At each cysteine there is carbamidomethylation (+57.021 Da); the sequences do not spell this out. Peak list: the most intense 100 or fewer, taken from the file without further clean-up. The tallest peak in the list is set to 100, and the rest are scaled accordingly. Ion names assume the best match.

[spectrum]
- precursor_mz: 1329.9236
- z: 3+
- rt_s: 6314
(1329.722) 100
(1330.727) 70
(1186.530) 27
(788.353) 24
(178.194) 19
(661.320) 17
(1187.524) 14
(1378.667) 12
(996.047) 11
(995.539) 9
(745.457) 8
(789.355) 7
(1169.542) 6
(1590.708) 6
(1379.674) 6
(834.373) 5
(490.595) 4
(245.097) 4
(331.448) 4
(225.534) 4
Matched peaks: 788.353 -> y7 | 1186.530 -> y11 | 1590.708 -> y14 +EFQ | 1378.667 -> b13 | 789.355 -> y7 13C | 1187.524 -> y11 13C | 1379.674 -> b13 13C
Likeliest peptide: HLATGHYLAAEVDPDFEEECLEFQPSVDPDQDASR (tentative)

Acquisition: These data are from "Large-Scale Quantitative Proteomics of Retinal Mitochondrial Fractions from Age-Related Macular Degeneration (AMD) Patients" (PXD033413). Taxonomy: Homo sapiens. Conditions of this sample: material: retinal pigment epithelium, organelle-enriched fraction; clinical group: early AMD (Minnesota Grading System stage 2). The proteins underwent trypsin digestion. MS used: Orbitrap Fusion Lumos.